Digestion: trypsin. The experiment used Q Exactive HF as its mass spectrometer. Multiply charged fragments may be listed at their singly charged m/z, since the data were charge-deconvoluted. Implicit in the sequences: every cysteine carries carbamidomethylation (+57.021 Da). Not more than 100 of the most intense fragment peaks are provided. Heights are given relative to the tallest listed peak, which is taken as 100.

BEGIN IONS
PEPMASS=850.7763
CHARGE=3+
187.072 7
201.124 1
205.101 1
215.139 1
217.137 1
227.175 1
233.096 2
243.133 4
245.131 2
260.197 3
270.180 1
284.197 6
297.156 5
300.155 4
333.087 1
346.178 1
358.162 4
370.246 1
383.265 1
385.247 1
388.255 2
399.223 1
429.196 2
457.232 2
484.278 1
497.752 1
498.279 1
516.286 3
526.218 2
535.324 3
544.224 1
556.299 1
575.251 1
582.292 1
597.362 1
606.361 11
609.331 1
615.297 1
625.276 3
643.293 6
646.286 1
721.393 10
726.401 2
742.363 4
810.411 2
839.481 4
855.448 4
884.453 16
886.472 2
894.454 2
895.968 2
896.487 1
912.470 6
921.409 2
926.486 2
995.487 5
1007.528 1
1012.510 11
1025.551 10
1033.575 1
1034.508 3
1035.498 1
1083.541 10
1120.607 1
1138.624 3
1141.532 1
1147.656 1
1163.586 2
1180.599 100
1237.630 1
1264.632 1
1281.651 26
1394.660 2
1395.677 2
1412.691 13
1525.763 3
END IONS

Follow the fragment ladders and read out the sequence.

A precursor at m/z 850.7763 with charge 3+ means a neutral mass of 2549.307 Da.

y ladder from the C-terminus, baseline water + proton = 19.018:
y2 260.197: +241.179 = tentatively K + L/I, order unknown
y3 388.255: +128.058 = Q
y4 535.324: +147.069 = F
y5 606.361: +71.037 = A
y6 721.393: +115.032 = D
y7 884.453: +163.060 = Y
y8 1012.510: +128.057 = Q
y9 1083.541: +71.031 = A
y10 1180.599: +97.058 = P
y11 1281.651: +101.052 = T
y12 1412.691: +131.040 = M
y13 1525.763: +113.072 = L/I
The gap from the last y ion to the whole peptide (MH+) is 1024.55, which corresponds to an unread stretch

Take a proton (1.007) as the start and read the b series from the N-terminus:
b 187.072: +186.065 = tentatively W, or A + D, or E + G, order unknown
b 300.155: +113.083 = L/I
b 429.196: +129.041 = E
b 544.224: +115.028 = D
b 643.293: +99.069 = V
b 742.363: +99.070 = V
b 855.448: +113.085 = L/I
b 912.470: +57.022 = G
b 1025.551: +113.081 = L/I
b 1138.624: +113.073 = L/I

What the steps support is <186.065>LEDVVLGLLMTPAQYDAFQ<241.179>; they leave the rest open. L is written for L/I.

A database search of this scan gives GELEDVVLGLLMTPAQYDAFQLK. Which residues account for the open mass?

GE weighs 186.064, for the gap of 186.065.
LK weighs 241.179, for the gap of 241.179.
The whole peptide comes to 2549.309 Da, against 2549.307 measured.

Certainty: very high, 99%
Annotation: 187.07 = b2, 205.10 = MT-CO internal, 215.14 = EL-CO internal, 217.14 = LM-CO internal, 227.18 = LL internal, 233.10 = MT internal, 243.13 = EL internal, 245.13 = LM internal, 260.20 = y2, 270.18 = VLG internal, 284.20 = LGL internal, 297.16 = PAQ internal, 300.16 = b3, 346.18 = LMT internal, 358.16 = LED internal, 370.25 = y3-H2O, 383.27 = VLGL internal, 388.26 = y3, 429.20 = b4, 457.23 = LEDV internal, 497.75 = y8-H2O++, 526.22 = b5-H2O, 535.32 = y4, 544.22 = b5, 582.29 = y10-NH3++, 606.36 = y5, 615.30 = a6, 625.28 = b6-H2O, 643.29 = b6, 646.29 = PAQYDA internal, 721.39 = y6, 742.36 = b7, 855.45 = b8, 884.45 = y7, 894.45 = b9-H2O, 895.97 = y16-H2O++, 912.47 = b9, 995.49 = y8-NH3, 1007.53 = b10-H2O, 1012.51 = y8, 1025.55 = b10, 1083.54 = y9, 1138.62 = b11, 1163.59 = y10-NH3, 1180.60 = y10, 1264.63 = y11-NH3, 1281.65 = y11, 1394.66 = y12-H2O, 1395.68 = y12-NH3, 1412.69 = y12, 1525.76 = y13